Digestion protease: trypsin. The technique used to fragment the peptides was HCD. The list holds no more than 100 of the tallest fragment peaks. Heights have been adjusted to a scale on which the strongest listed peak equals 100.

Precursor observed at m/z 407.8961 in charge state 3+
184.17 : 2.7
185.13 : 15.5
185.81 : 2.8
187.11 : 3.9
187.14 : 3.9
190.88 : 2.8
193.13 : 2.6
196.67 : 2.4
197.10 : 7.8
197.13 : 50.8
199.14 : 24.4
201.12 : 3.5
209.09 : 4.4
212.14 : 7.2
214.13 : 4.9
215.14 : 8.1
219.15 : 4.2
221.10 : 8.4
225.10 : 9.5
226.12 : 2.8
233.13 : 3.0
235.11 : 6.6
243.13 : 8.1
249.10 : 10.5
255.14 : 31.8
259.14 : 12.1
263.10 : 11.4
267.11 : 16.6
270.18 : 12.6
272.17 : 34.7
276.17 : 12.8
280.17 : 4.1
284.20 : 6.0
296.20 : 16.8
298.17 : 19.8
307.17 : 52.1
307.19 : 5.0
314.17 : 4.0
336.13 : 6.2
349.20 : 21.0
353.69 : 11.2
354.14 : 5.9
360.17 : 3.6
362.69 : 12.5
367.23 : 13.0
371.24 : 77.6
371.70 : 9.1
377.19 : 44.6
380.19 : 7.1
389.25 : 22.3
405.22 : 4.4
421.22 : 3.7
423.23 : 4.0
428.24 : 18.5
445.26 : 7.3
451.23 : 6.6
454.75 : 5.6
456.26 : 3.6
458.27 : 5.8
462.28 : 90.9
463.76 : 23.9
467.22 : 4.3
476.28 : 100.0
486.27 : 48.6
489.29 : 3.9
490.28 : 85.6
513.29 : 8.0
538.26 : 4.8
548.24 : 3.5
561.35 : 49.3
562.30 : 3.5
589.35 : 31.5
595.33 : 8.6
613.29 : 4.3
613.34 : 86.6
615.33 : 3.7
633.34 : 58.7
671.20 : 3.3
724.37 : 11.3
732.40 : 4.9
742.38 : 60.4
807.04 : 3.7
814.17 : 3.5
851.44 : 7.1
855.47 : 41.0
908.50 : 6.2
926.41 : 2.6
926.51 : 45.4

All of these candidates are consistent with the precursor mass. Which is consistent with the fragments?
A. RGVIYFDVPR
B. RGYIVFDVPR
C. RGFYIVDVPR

B, RGYIVFDVPR. b and y ions that find a matching peak: 7 for A, 10 for B and 5 for C.

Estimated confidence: confident
Fragment annotation: {"272.17": "y2 +PR", "371.24": "y3 +V", "486.27": "y4 +D", "633.34": "y5 +F", "732.40": "y6 +V", "214.13": "b2 +RG", "377.19": "b3 +Y", "490.28": "b4 +I", "589.35": "b5 +V", "851.44": "b7 +FD", "255.14": "y2-17", "615.33": "y5-18", "197.10": "b2-17", "360.17": "b3-17", "349.20": "a3", "462.28": "a4", "561.35": "a5"}